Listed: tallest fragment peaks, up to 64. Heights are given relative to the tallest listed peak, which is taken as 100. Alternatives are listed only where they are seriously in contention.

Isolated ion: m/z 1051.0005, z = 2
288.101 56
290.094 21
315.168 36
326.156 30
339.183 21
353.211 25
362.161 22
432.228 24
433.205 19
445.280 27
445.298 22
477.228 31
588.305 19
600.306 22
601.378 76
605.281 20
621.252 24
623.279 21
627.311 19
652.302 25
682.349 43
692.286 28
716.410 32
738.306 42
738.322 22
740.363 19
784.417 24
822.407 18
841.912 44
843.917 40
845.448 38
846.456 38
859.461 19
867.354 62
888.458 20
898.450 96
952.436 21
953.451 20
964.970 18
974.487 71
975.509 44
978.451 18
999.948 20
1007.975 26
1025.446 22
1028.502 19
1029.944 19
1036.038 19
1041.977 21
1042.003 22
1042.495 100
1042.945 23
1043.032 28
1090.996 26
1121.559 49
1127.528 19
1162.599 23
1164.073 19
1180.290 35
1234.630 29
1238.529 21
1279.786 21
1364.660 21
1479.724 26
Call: SSMIGFDELFEEDRIQGK
P(correct): 99%
Mods: none | Formula: C91H141N23O32S | Monoisotopic mass: 2099.9834 Da | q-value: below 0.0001 | Neutral mass: 2099.986 Da
Labelled peaks: 288.101 b3-18 | 315.168 y3-17 | 433.205 internal IGFD | 445.280 y4 | 601.378 y5 | 605.281 b6-18 | 623.279 b6 | 682.349 y11^2+ | 716.410 y6 | 738.306 b7 | 841.912 y14^2+ | 845.448 y7 | 846.456 y7 iso1 | 867.354 b8 | 898.450 y15^2+ | 974.487 y8 | 1042.003 prec-18^2+ | 1042.495 prec-17^2+ | 1121.559 y9 | 1127.528 b10 | 1234.630 y10 | 1238.529 b11-18

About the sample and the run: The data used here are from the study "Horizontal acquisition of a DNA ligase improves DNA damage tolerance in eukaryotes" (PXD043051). Source organism: Adineta vaga. Proteins were cut into peptides with trypsin. Acquired on timsTOF Pro.